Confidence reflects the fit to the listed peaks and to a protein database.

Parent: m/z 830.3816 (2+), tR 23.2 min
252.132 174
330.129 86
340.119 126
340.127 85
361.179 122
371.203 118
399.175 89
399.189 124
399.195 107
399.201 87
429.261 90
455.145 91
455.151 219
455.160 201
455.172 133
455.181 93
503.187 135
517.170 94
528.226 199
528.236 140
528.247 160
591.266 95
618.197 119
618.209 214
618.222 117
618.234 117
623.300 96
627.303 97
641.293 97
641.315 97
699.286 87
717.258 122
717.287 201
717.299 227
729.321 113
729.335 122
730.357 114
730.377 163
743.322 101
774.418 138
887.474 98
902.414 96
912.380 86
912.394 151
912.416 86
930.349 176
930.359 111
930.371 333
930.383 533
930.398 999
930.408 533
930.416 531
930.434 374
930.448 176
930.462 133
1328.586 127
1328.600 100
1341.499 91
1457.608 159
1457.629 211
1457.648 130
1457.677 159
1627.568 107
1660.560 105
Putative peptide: DSHDYVNVPTAEEIA - 0.99
Modifications: none
Calculated monoisotopic mass: 1658.7424 Da
Precursor mass error: +3.8 ppm
Source protein: Lymphocyte transmembrane adapter 1 (LAX1, Q8IWV1)
Position in protein: 189-203
Measured neutral mass: 1658.749 Da
What each peak is: 730.357 -> y(7) | 1457.677 -> y(13) | 729.335 -> y(13)++ | 340.127 -> b(3) +DSH | 455.151 -> b(4) +D | 618.209 -> b(5) +Y | 717.287 -> b(6) +V | 930.398 -> b(8) +NV | 1328.586 -> b(12) | 1457.608 -> b(13) +E | 729.321 -> b(13)++ | 699.286 -> b(6)-H2O | 912.380 -> b(8)-H2O | 591.266 -> b(11)-H2O++ | 330.129 -> int(AEE) | 399.189 -> int(PTAE) | 503.187 -> int(SHDY) | 528.226 -> int(PTAEE) | 641.315 -> int(PTAEEI)

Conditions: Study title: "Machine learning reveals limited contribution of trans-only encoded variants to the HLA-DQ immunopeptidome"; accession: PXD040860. Sample species: Homo sapiens. Sample details: run type: fraction series; strain: IHW09031; material: HLA-homozygous B lymphoblastoid cells; medium: RPMI with 15% fetal bovine serum and sodium pyruvate; extract: HLA-DQ-bound peptides (SPVL3 antibody affinity eluate); fraction: RP-HPLC fraction 20. The peptides under study were measured in the absence of a protease digestion step. Data were collected on TripleTOF 5600.